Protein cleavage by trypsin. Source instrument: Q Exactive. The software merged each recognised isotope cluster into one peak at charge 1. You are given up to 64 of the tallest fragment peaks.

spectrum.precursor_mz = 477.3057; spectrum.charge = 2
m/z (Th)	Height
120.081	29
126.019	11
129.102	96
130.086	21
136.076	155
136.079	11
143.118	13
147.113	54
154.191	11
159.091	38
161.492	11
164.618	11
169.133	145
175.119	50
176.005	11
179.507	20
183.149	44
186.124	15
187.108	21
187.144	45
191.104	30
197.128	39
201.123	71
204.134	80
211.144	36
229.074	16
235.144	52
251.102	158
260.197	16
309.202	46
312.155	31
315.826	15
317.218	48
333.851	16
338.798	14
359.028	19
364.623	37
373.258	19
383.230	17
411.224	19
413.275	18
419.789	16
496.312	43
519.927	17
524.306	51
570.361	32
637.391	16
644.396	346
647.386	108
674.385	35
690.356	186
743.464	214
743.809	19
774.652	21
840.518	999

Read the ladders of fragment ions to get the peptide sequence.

With m/z 477.3057 and charge 2+, the precursor has a neutral mass of 952.597 Da.

y ladder, starting at 19.018 for water plus a proton, read from the C-terminus:
y1 147.113: +128.095 = K
y2 204.134: +57.021 = G
y3 317.218: +113.084 = L/I
y? 644.396: +327.178 = a gap, left open
y? 743.464: +99.068 = V
y? 840.518: +97.054 = P
From the final y ion to the whole peptide (MH+): 113.09 = L/I

b series (read from the N-terminus; start 1.007, a proton):
b2 211.144: +210.137 = a gap consistent with L/I + P
b? 524.306: +313.162 = a gap, left open
b? 637.391: +113.085 = L/I
Final b -> MH+ less water: 298.20 = a gap, left open

Joining the ladders at b 524.306 and y 644.396: 214.09 = a gap consistent with D + V

So far the sequence reads LPV(214.09 Da)LLGK, with masses in place of the unread parts. L = Leu or Ile.

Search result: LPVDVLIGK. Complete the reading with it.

The gap of 214.09 is DV, calculated 214.095.
Total: 952.596 Da calculated, 952.597 Da from the precursor.

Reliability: 0.99
Fragment matches:
  147.113 y1
  204.134 y2
  317.218 y3
  644.396 y6
  743.464 y7
  840.518 y8
  211.144 b2
  524.306 b5
  637.391 b6
  129.102 y1-18
  130.086 y1-17
  186.124 y2-18
  187.108 y2-17
  413.275 y4-17
  183.149 a2
  496.312 a5
  169.133 int(PV-28)
  197.128 int(PV)
  312.155 int(PVD)
  411.224 int(PVDV)